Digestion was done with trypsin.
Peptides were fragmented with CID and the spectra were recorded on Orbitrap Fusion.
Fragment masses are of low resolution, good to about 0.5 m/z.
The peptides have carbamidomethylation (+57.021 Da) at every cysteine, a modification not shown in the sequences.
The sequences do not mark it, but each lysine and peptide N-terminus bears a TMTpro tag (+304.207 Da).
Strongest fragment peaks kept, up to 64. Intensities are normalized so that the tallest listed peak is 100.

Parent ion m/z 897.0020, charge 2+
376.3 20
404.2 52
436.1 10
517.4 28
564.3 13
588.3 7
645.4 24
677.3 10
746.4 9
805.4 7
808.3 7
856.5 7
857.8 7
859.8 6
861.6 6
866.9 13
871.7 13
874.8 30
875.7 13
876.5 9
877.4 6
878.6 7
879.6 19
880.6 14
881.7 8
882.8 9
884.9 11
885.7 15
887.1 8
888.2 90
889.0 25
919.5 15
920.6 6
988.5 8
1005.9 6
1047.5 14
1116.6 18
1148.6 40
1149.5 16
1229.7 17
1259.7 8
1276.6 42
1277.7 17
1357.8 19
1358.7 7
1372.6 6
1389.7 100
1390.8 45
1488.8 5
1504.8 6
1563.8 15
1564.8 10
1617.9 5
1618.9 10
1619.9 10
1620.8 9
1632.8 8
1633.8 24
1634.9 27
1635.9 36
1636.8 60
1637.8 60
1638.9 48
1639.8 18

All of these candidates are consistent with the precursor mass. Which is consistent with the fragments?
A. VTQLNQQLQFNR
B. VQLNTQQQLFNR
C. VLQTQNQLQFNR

VLQTQNQLQFNR (C).

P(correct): 99%
Annotated peaks: 376.3: a1 | 404.2: b1 | 436.1: y3 | 517.4: b2 | 564.3: y4 | 645.4: b3 | 677.3: y5 | 746.4: b4 | 805.4: y6 | 856.5: b5-H2O | 888.2: precursor-H2O²⁺ | 919.5: y7 | 920.6: y7 isotope | 988.5: b6 | 1047.5: y8 | 1116.6: b7 | 1148.6: y9 | 1149.5: y9 isotope | 1229.7: b8 | 1259.7: y10-NH3 | 1276.6: y10 | 1277.7: y10 isotope | 1357.8: b9 | 1358.7: b9 isotope | 1372.6: y11-NH3 | 1389.7: y11 | 1390.8: y11 isotope | 1504.8: b10 | 1618.9: b11 | 1619.9: b11 isotope